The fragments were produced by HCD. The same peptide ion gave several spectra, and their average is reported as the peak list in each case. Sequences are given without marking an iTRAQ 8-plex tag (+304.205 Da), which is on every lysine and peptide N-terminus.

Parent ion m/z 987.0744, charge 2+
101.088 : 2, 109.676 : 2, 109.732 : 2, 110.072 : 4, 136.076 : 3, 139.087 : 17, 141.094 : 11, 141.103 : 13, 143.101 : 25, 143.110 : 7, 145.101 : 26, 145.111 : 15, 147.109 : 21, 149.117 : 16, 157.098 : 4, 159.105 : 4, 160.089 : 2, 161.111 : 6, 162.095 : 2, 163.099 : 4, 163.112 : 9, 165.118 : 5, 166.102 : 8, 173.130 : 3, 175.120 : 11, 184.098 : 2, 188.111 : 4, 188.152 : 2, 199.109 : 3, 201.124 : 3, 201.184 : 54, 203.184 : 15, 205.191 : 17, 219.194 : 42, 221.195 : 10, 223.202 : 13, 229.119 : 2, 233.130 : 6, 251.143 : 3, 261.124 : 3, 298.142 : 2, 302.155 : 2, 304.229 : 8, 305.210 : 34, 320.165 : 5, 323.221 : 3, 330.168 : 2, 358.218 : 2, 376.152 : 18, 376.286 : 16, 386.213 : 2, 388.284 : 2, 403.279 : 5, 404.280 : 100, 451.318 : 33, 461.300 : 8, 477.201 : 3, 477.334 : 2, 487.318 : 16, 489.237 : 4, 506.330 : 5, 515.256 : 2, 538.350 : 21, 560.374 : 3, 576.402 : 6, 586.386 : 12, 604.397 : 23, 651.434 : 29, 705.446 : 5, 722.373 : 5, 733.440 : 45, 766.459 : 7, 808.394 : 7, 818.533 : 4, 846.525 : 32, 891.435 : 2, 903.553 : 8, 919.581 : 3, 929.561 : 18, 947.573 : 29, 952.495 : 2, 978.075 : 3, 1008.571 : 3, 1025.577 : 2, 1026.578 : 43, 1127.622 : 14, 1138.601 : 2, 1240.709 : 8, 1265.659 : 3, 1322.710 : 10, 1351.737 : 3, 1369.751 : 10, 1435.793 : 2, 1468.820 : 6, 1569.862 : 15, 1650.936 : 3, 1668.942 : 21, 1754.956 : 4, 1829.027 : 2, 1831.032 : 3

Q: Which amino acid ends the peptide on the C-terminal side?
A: That is lysine (K).

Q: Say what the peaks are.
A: b(1) (404.280) | b(4) (733.440) | y(6) (1026.578) | intact tag (305.210) | y(1) (451.318) | b(5) (846.525) | y(3) (651.434) | b(6) (947.573) | b(3) (604.397) | y(2) (538.350) | int PYD (376.152) | a(1) (376.286) | b(2)-H2O (487.318) | y(11) (1569.862) | y(7) (1127.622) | b(3)-H2O (586.386) | y(9) (1369.751) | b(9) (1322.710) | y(8) (1240.709) | y(4) (766.459) | a(3) (576.402) | int PY-CO (233.130) | y(10) (1468.820) | a(4) (705.446) | int PYDL (489.237) | a(5) (818.533) | int TV (201.124) | a(6) (919.581) | int TPYD (477.201) | int PY (261.124) | immonium Y (136.076) | parent-H2O++ (978.075) | int TP (199.109) | y(9)-H2O (1351.737) | int TV-CO (173.130) | y(6)-H2O (1008.571) | int TVE (330.168) | int VE (229.119) | b(10) (1435.793) | a(2) (477.334)

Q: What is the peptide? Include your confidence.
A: VTVELTPYDLSK, probability 99%

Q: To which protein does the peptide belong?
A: Translation initiation factor IF-1 (infA, P69222), residues 53 to 64.